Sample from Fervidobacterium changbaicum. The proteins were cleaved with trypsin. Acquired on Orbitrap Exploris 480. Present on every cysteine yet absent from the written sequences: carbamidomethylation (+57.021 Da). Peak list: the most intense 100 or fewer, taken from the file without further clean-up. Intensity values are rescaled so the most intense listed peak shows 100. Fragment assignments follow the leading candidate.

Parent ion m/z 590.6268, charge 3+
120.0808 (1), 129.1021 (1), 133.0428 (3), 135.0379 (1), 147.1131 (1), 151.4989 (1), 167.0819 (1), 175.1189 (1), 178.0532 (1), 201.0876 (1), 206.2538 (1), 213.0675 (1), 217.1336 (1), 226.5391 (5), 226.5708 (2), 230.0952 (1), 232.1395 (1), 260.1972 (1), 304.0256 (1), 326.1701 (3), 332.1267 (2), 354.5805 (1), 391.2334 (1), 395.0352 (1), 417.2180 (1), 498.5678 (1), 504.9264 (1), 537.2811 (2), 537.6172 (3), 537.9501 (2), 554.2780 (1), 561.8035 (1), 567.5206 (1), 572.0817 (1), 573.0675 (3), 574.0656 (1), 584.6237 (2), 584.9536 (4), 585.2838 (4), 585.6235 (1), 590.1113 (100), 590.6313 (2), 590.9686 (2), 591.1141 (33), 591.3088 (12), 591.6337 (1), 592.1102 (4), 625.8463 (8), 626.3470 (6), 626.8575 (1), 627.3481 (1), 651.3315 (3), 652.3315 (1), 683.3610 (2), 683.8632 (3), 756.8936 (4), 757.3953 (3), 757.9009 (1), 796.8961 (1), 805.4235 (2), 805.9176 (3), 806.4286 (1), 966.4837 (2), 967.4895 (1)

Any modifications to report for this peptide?
Nope.

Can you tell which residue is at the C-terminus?
Arginine, i.e. R.

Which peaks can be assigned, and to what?
  175.1189 y1 +R
  232.1395 y2 +G
  554.2780 y5 +GQH
  651.3315 y6 +P
  326.1701 y6++
  966.4837 y9 +PFA
  561.8035 y10++ +R
  625.8463 y11++ +K
  683.3610 y12++ +D
  756.8936 y13++ +F
  805.4235 y14++ +P
  537.2811 y14+++
  133.0428 a1
  230.0952 a2
  584.6237 precursor-H2O+++
  584.9536 precursor-NH3+++
  120.0808 imm. F
  537.6172 y14+++ M+1
  537.9501 y14+++ M+2
  585.2838 precursor-NH3+++ M+1
  585.6235 precursor-NH3+++ M+2
  626.3470 y11++ M+1
  652.3315 y6 M+1
  757.3953 y13++ M+1
  757.9009 y13++ M+2
  967.4895 y9 M+1

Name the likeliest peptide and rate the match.
CPFDKRPFAPGQHGR (prob. 99%)